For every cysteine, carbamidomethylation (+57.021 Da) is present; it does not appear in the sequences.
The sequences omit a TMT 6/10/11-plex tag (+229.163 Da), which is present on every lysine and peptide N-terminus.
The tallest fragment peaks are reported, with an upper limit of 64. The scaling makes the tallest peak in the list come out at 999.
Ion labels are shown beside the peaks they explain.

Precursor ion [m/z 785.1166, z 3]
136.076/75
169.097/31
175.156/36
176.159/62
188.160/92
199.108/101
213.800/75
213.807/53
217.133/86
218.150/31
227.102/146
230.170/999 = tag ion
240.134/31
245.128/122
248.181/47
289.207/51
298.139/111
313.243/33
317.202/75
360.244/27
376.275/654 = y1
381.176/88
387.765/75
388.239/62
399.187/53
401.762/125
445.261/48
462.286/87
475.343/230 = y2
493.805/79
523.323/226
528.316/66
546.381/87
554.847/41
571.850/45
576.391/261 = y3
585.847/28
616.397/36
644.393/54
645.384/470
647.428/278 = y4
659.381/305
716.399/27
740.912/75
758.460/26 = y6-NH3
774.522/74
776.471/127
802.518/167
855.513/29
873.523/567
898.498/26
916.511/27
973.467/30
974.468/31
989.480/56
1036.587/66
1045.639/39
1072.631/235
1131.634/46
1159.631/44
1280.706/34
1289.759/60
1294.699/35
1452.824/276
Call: RAVPRQDIDSPNAGATVK
Match probability: 0.90
Modified residues: only the fixed ones
Bonds covered: 4 of 17
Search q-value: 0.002
Measured neutral mass: 2352.328 Da

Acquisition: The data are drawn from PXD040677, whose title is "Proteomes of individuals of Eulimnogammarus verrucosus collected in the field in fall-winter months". Sample conditions: organism: Eulimnogammarus verrucosus; material: whole body; setting: lake littoral, field collected. enzyme=trypsin. Instrument for these spectra: Q Exactive HF. Fragment m/z values are singly charged equivalents where a charge could be assigned, and as recorded otherwise.